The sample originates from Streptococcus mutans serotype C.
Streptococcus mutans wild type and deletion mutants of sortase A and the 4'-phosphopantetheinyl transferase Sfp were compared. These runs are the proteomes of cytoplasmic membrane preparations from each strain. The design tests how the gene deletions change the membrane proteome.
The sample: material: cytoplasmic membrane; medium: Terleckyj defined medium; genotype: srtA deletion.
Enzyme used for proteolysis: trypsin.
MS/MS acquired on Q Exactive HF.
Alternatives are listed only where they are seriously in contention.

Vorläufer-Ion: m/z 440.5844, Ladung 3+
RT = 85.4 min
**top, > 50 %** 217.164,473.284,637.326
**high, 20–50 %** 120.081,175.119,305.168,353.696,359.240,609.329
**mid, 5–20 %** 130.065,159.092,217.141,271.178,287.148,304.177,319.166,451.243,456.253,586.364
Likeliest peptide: FRFWPLNAIR
Estimated probability: 99%
PTMs: none
Explained intensity: 72%
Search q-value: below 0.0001
Protein's organism: Streptococcus mutans
Residues whose order the peaks leave open: F1-R2, A8-I9
Ions assigned:
175.119: y1
359.240: y3
473.284: y4
586.364: y5
304.177: b2
451.243: b3
637.326: b4
319.166: b4^2+
271.178: y2-17
456.253: y4-17
287.148: b2-17
609.329: a4
120.081: imm F
159.092: imm W